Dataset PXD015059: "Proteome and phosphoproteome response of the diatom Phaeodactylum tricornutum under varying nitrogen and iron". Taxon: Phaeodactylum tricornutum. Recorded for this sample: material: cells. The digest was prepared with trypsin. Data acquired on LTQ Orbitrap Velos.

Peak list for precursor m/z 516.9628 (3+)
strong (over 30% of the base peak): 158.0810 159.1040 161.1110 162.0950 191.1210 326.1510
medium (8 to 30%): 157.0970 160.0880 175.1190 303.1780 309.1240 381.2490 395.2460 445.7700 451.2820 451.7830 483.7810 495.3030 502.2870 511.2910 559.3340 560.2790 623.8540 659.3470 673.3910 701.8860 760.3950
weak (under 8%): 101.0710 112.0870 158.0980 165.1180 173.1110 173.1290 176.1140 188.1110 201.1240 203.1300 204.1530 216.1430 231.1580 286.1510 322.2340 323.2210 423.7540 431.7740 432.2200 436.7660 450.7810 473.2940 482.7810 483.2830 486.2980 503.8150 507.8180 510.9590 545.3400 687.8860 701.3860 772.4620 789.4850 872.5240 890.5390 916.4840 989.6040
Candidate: [+304.2054]-RATGVTVQQ[+0.9840]QR - almost certain
Matched intensity: 32%
Bonds covered: 8 of 10
Protein: Small ribosomal subunit protein bS18c (rps18, A0T0D4)
Protein positions: 39-49
Precursor neutral mass: 1547.867 Da
Fragment annotation: 101.0710 imm(Q); 112.0870 imm(R-NH3); 175.1190 y1; 231.1580 b1^2+; 286.1510 y2-NH3; 303.1780 y2; 395.2460 b5^2+; 432.2200 y3; 436.7660 b6-H2O^2+; 445.7700 b6^2+; 486.2980 b7-H2O^2+; 495.3030 b7^2+; 510.9590 p-H2O^3+; 511.2910 p-NH3^3+; 559.3340 b8^2+; 560.2790 y4; 623.8540 b9^2+; 659.3470 y5; 673.3910 b4-NH3; 687.8860 b10^2+; 760.3950 y6; 772.4620 b5-NH3; 789.4850 b5; 872.5240 b6-H2O; 890.5390 b6; 916.4840 y8; 989.6040 b7